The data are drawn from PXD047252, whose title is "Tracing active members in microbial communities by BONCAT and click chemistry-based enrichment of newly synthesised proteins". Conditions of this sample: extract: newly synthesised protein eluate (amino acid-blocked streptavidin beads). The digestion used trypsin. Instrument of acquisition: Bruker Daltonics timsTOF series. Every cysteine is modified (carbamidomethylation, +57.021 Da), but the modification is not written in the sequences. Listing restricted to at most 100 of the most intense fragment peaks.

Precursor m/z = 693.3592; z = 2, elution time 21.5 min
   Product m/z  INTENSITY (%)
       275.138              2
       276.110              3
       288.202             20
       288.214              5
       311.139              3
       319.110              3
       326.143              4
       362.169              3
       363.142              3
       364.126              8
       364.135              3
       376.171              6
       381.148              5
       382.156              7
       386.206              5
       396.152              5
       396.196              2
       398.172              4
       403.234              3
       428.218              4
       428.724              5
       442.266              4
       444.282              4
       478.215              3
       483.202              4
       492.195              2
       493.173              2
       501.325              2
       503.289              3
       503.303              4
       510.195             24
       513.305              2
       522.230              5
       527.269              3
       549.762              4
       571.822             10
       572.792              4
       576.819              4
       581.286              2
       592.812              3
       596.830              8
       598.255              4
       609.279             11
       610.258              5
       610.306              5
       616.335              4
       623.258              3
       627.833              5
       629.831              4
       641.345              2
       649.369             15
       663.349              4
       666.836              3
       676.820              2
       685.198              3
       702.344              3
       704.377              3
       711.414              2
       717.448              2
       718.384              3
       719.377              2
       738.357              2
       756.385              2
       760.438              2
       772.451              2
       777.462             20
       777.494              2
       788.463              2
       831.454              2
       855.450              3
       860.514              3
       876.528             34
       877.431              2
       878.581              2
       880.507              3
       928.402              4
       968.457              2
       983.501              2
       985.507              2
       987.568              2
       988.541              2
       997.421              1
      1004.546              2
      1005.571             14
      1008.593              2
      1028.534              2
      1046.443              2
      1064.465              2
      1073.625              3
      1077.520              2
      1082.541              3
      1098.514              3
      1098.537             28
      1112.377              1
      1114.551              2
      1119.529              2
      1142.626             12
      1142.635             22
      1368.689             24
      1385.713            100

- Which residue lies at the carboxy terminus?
  Arginine, R.

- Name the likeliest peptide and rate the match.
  {"NEHEVKFVDLR": "almost certain"}

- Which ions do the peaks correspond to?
  288.202: y2
362.169: int. FVD
363.142: b3-H2O
364.126: b3-NH3
381.148: b3
386.206: y3-NH3
396.152: int. EHE
403.234: y3
493.173: b4-NH3
503.289: y8^2
510.195: b4
549.762: b9^2
571.822: y9^2
627.833: y10-NH3^2
649.369: y5
760.438: y6-NH3
777.462: y6
876.528: y7
983.501: b8
987.568: y8-H2O
988.541: y8-NH3
1005.571: y8
1098.514: b9
1142.635: y9
1385.713: prec

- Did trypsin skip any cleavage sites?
  Missed after K6; count 1.